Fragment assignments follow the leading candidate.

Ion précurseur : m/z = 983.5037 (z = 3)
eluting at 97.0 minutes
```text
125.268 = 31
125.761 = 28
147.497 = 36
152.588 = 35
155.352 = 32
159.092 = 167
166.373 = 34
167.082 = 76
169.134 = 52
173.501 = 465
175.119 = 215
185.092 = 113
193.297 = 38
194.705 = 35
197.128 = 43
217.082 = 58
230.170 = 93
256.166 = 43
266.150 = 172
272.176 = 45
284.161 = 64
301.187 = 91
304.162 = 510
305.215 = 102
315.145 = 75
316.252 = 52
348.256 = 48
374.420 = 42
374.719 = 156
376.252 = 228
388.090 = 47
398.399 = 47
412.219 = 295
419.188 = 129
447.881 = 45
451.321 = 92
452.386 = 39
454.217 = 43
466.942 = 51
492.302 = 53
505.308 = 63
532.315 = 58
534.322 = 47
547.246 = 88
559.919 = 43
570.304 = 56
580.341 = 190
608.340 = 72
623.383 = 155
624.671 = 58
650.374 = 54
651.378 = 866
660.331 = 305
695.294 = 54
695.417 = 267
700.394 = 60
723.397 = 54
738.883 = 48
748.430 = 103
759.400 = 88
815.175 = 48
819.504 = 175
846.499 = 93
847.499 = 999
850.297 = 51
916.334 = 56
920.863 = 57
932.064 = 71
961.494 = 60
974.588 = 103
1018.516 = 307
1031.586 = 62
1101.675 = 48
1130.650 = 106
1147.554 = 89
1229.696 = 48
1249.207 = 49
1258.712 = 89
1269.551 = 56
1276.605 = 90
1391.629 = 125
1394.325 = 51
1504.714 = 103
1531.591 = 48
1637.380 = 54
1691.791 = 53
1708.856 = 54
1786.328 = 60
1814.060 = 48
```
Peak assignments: 159.092 -> imm W, 167.082 -> PS-H2O internal, 169.134 -> PV-CO internal, 175.119 -> y1, 185.092 -> PS internal, 197.128 -> PV internal, 266.150 -> VPS-H2O internal, 284.161 -> VPS internal, 304.162 -> y2, 305.215 -> intact tag, 315.145 -> QW internal, 348.256 -> a1, 376.252 -> b1, 412.219 -> PSVQ internal, 419.188 -> y3, 505.308 -> b2-H2O, 547.246 -> y4, 580.341 -> b3, 608.340 -> PVPSVQ internal, 623.383 -> a4, 651.378 -> b4, 660.331 -> y5, 748.430 -> b5, 759.400 -> y6, 819.504 -> a6, 847.499 -> b6, 961.494 -> y8, 1018.516 -> y9, 1031.586 -> b8, 1130.650 -> b9, 1147.554 -> y10, 1258.712 -> b10, 1276.605 -> y11, 1391.629 -> y12, 1504.714 -> y13
Proposed sequence: (tmtpro)-AFGAPVPSVQWLDEEGTTVLQDER
Estimated confidence: near certain
Calculated monoisotopic mass: 2947.4888 Da
Error: +0.2 ppm
Cleavages seen: 20 of 23
Measured neutral mass: 2947.489 Da
Order not fixed by the main ion series: F2-G3, P7-S8

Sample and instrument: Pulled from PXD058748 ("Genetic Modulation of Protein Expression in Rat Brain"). Organism: Rattus norvegicus. Recorded for this sample: material: whole brain. Protein digestion was performed with trypsin. Run on Orbitrap Fusion, fragmented with HCD.